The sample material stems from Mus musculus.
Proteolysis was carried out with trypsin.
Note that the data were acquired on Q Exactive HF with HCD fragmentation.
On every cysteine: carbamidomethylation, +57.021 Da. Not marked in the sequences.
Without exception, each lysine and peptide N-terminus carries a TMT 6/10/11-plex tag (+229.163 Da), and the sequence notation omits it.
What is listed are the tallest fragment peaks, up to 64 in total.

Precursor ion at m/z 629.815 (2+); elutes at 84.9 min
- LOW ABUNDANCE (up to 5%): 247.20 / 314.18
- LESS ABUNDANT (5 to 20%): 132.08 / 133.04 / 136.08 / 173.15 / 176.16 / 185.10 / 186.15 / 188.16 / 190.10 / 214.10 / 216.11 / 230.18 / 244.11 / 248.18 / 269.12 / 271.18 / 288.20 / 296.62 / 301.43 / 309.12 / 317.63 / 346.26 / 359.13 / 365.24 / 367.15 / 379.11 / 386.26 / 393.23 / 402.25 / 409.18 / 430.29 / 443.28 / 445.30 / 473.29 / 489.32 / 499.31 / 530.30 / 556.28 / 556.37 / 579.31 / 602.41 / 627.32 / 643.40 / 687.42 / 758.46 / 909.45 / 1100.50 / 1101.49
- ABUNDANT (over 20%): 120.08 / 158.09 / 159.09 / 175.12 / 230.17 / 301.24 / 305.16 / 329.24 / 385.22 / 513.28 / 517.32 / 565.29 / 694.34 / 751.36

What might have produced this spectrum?
YWDGWFR (strong)

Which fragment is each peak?
175.12 (y1) | 565.29 (y4) | 393.23 (b1) | 579.31 (b2) | 694.34 (b3) | 751.36 (b4) | 158.09 (y1-NH3) | 305.16 (y2-NH3) | 365.24 (a1) | 359.13 (int(WDG)) | 120.08 (Imm-F) | 136.08 (Imm-Y) | 159.09 (Imm-W) | 230.17 (whole tag)

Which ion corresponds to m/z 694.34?
mz=694.34; ion=b3; description=the first 3 residues (YWD), charge 1+

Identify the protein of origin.
Protein phosphatase methylesterase 1 (Ppme1, Q8BVQ5), residues 297 to 303.

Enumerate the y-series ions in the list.
y1 and y4.